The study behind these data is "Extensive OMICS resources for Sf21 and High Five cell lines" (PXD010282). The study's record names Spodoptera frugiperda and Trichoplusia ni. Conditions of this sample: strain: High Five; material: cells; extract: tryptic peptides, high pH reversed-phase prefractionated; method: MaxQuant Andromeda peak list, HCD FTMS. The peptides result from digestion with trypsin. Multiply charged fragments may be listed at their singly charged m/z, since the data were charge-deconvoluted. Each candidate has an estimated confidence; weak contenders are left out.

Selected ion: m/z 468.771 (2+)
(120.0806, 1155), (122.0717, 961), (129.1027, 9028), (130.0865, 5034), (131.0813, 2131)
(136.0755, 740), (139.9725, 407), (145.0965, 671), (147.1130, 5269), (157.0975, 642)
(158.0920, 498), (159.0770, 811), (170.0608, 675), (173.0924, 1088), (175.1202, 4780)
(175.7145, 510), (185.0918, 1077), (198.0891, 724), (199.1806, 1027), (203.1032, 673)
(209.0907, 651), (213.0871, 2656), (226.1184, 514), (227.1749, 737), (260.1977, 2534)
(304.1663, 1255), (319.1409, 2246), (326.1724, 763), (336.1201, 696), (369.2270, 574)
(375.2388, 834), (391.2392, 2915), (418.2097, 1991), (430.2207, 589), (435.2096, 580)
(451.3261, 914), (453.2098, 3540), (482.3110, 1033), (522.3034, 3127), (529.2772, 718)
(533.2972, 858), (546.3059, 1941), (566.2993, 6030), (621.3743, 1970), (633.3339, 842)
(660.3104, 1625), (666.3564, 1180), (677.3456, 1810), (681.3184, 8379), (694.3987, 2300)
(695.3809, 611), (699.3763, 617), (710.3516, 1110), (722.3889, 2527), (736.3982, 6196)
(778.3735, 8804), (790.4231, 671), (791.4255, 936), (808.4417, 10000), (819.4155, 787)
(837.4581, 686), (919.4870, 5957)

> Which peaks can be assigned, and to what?
y_1 +K 147.11, y_2 +L 260.20, y_3 +M 391.24, y_6 +GFV 694.40, y_7 +N 808.44, b_5 546.31, b_6 +M 677.35, b_7 +L 790.42, y_1-H2O 129.10, y_1-NH3 130.09, b_2-NH3 226.12, b_5-NH3 529.28, int. GFV 304.17, int. NGF 319.14, int. NGFV 418.21, int. GFVM 435.21, immonium F 120.08

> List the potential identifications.
KNGFVMLK
Conf.: high, 98%
Alternatives: none close

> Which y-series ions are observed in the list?
y1, y2, y3, y6 and y7.